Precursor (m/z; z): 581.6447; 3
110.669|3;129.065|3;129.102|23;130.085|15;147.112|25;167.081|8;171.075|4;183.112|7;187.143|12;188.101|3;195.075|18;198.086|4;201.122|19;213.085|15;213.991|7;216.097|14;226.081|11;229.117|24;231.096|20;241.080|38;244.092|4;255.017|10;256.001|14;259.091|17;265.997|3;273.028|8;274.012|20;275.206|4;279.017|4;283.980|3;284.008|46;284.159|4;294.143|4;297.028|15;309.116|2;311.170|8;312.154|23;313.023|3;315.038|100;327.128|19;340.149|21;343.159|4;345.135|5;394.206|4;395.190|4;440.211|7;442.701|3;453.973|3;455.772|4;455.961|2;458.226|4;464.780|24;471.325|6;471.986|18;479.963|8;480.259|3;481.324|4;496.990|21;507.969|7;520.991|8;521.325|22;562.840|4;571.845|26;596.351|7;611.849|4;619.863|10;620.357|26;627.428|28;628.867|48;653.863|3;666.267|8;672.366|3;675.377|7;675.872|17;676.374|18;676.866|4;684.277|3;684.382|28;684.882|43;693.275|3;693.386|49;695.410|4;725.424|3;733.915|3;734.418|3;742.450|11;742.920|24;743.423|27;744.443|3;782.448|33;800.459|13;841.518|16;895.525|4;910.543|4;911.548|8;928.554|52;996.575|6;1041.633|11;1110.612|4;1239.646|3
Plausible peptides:
1. EEVENTISVDRPVKK | high, 99%
PTMs: none | Chemical formula: C74H127N21O27 | Share of listed intensity explained: 55% | Backbone bonds with an ion: 12 of 14 | From protein: Calpain-3 (CAPN3, P20807) | Location: 582-596 | Species: Homo sapiens | Measured neutral mass: 1741.912 Da | Order not fixed by the main ion series: P12-V13
Fragment ions: 928.554 -> y8 | 693.386 -> y12²⁺ | 628.867 -> y11²⁺ | 684.882 -> y12-NH3²⁺ | 241.080 -> b2-H2O | 684.382 -> y12-H2O²⁺ | 627.428 -> y5 | 743.423 -> y13²⁺ 13C | 620.357 -> y11-NH3²⁺ | 571.845 -> y10²⁺ | 147.112 -> y1 | 742.920 -> y13²⁺ | 464.780 -> y8²⁺ | 229.117 -> EV internal | 129.102 -> y1-H2O | 521.325 -> y9²⁺ | 340.149 -> b3-H2O | 231.096 -> a2 | 201.122 -> IS internal | 259.091 -> b2 | 841.518 -> y7 | 130.085 -> y1-NH3 | 216.097 -> NT internal | 1041.633 -> y9 | 742.450 -> y6 | 226.081 -> EN-H2O internal | 619.863 -> y11-H2O²⁺ | 183.112 -> IS-H2O internal | 471.325 -> y4 | 455.772 -> y8-H2O²⁺ | 562.840 -> y10-H2O²⁺ | 910.543 -> y8-H2O | 275.206 -> y2 | 244.092 -> EN internal | 198.086 -> NT-H2O internal | 343.159 -> VEN internal | 481.324 -> RPVK internal | 684.277 -> b6-H2O | 188.101 -> NT-CO internal | 734.418 -> y13-H2O²⁺ 13C | 733.915 -> y13-H2O²⁺ | 725.424 -> y6-NH3

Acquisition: The sample was taken from Homo sapiens. Fragmentation by HCD.